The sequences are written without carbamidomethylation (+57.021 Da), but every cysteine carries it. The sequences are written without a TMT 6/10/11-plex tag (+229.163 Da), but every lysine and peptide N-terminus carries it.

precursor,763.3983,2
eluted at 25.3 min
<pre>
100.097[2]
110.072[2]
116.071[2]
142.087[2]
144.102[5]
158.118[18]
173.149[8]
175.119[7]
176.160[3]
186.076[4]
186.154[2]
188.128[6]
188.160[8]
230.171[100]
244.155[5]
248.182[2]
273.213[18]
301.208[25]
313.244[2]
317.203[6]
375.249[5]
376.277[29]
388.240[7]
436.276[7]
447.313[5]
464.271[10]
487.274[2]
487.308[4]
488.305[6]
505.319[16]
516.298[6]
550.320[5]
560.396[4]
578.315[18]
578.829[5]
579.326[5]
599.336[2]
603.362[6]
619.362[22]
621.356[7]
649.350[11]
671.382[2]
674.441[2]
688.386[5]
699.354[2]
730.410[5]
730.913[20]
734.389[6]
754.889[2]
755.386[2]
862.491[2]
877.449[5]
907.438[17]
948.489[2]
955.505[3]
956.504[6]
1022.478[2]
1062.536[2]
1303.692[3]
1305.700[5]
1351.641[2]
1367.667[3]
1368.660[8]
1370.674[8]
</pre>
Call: AYNAE(me)DNEK [highly likely, 90%]
Molecular formula: C60[13C]8H106N14[15N]2O23
Monoisotopic mass: 1524.7826 Da
Error: -0.4 ppm
Explained intensity: 59%
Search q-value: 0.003
From protein: CXXC motif containing zinc binding protein (Czib, Q8BHG2)
Taxon: Mus musculus
Measured neutral mass: 1524.782 Da
Order not fixed by the main ion series: none
Fragment assignments: 230.171 whole tag | 376.277 y1 | 301.208 b1 | 619.362 y3 | 273.213 a1 | 578.315 b3 | 907.438 b6 | 505.319 y2 | 649.350 b4 | 464.271 b2 | 621.356 a4 | 436.276 a2 | 734.389 y4 | 877.449 y5 | 550.320 a3 | 487.308 y2-18 | 948.489 y6 | 755.386 parent-17(2+) 13C | 1062.536 y7 | 754.889 parent-17(2+)

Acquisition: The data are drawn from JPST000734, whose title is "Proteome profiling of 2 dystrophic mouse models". The sample material stems from Mus musculus. Protease used: trypsin. Instrument = Q Exactive; fragmentation = HCD.